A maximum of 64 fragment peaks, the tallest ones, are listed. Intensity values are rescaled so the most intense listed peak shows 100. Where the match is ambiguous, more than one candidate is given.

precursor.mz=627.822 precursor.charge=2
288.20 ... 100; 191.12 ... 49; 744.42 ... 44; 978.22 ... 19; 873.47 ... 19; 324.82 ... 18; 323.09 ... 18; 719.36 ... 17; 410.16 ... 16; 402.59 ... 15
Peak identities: 288.20: y2 | 744.42: y6 | 873.47: y7 | 191.12: a2
Proposed sequence: AFYEDLIDLR, probability 90%
Chemical formula: C58H87N13O18 | Theoretical neutral mass: 1253.6292 Da | Matched intensity: 67% | Cleavages seen: 3 of 9 | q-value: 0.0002 | Protein match: MIF4G domain-containing protein (smg-3, C2BR97) | Residues: 345-354 | Organism: Caenorhabditis elegans | Precursor neutral mass: 1253.629 Da

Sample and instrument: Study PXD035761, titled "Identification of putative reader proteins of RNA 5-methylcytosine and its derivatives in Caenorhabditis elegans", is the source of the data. Organism(s): Caenorhabditis elegans. Experimental condition: material: whole worm lysate, RNA bait pulldown; time: gravid adult; medium: NGM plates with E. coli HB101. Digest: trypsin. Instrument of acquisition: Q Exactive. Peaks come from MaxQuant's processed lists, in which most multiply charged fragments are given as 1+.